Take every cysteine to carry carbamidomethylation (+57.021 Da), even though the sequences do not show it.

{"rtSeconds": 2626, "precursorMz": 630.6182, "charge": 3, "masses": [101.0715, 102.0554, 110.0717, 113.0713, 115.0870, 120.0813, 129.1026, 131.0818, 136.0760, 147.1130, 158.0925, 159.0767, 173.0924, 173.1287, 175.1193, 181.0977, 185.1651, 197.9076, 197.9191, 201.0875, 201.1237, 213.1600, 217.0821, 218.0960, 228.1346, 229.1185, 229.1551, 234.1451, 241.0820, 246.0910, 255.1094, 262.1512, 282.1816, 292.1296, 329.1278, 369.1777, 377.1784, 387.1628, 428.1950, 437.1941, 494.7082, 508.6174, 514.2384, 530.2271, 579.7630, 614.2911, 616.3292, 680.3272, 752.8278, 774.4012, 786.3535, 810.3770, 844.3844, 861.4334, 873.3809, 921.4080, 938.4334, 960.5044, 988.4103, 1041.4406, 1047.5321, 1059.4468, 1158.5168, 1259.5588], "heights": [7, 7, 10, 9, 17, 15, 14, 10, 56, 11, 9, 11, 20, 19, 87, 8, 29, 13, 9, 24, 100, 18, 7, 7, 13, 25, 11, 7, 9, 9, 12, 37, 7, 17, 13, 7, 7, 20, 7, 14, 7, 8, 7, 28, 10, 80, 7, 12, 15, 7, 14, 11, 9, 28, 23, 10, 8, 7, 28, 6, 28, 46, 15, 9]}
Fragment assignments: a(2) = 201.1237 | y(1) = 175.1193 | y(10) = 1059.4468 | y(2) = 262.1512 | y(9) = 988.4103 | y(10)²⁺ = 530.2271 | b(2) = 229.1185 | y(8) = 873.3809 | y(11) = 1158.5168 | y(14)²⁺ = 752.8278 | y(8)²⁺ = 437.1941 | y(7) = 786.3535 | int. GT = 159.0767 | y(11)²⁺ = 579.7630 | int. GT-CO = 131.0818 | Imm-H = 110.0717 | int. NM = 246.0910 | y(12) = 1259.5588 | y(1)-NH3 = 158.0925 | b(3)-NH3 = 369.1777 | y(3) = 377.1784 | y(9)²⁺ = 494.7082 | int. NM-CO = 218.0960 | y(4) = 514.2384 | y(10)-H2O = 1041.4406
ID: DLR[+0.9840]NMTVADSGTNHDSR - likely; or DLRN[+0.9840]MTVADSGTNHDSR - long shot
Neutral mass: 1888.833 Da

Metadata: Organism of origin: Homo sapiens. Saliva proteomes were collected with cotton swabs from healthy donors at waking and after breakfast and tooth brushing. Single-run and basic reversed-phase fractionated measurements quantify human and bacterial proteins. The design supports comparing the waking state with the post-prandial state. Experimental condition: material: saliva; clinical group: healthy; fraction: 3. Protease for the digest: trypsin. The method of fragmentation was HCD.